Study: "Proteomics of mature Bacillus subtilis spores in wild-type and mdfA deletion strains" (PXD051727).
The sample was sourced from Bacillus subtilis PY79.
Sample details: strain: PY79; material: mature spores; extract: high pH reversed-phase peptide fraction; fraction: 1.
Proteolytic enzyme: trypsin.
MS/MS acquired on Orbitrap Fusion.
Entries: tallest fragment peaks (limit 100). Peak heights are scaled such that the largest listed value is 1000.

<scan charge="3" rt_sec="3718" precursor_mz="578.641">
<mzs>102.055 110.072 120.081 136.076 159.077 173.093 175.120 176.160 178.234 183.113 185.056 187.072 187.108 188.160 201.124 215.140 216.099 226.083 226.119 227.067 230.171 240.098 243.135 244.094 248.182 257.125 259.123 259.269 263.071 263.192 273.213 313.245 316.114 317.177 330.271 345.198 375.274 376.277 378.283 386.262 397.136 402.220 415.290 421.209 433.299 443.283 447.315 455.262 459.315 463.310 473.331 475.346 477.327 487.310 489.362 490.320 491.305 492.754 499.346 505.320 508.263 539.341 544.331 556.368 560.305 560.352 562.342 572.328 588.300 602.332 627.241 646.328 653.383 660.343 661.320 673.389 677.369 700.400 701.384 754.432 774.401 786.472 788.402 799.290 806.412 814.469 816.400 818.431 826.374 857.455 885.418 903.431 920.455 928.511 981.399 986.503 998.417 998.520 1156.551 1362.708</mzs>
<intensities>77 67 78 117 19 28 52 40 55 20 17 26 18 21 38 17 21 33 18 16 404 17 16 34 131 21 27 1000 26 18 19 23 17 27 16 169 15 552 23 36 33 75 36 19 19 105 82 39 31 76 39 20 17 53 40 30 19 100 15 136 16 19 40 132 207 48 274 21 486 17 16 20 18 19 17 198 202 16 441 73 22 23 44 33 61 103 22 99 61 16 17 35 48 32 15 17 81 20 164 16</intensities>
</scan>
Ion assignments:
mz,ion
102.055,immonium E
230.171,intact tag
345.198,b1
376.277,y1
402.220,b2
487.310,y2-18
505.320,y2
508.263,y7-18^2+
544.331,y3-18
560.305,a3
562.342,y3
588.300,b3
660.343,y4-17
673.389,a4
677.369,y4
701.384,b4
786.472,a5
788.402,y5-18
806.412,y5
814.469,b5
903.431,y6-17
920.455,y6
928.511,b6
Interpretation: (tmt)-N(deam)GWILNEN(deam)GEK(tmt)
Confidence in the match: 99%
Modified residues: a TMT 6/10/11-plex tag on the N-terminus, deamidation on N1, deamidation on N8 and a TMT 6/10/11-plex tag on K11; Formula: C71[13C]8H122N16[15N]2O25; Matched intensity: 49%; Bond coverage: 10 of 10; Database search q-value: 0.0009; From protein: Dihydroorotase (pyrC, P25995); Precursor neutral mass: 1732.901 Da